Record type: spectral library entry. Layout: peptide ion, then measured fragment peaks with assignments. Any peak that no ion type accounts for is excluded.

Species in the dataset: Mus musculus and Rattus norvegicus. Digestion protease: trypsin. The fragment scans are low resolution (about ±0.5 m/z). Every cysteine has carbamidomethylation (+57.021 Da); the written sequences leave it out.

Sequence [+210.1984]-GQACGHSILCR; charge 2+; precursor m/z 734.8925
-----
• 268.25 — 23.5 b1
• 335.13 — 15.8 y2
• 396.22 — 35.4 b2
• 448.20 — 36.3 y3
• 467.39 — 23.6 b3
• 501.67 — 11.9 y8^2+
• 537.34 — 13.9 y9^2+
• 561.28 — 33.1 y4
• 648.35 — 100.0 y5
• 785.41 — 34.3 y6
• 793.46 — 18.9 a6
• 821.42 — 25.4 b6
• 842.43 — 88.7 y7
• 908.46 — 17.7 b7
• 1002.44 — 62.2 y8
• 1073.51 — 22.2 y9
• 1134.69 — 16.8 b9
-----
P(correct): 85%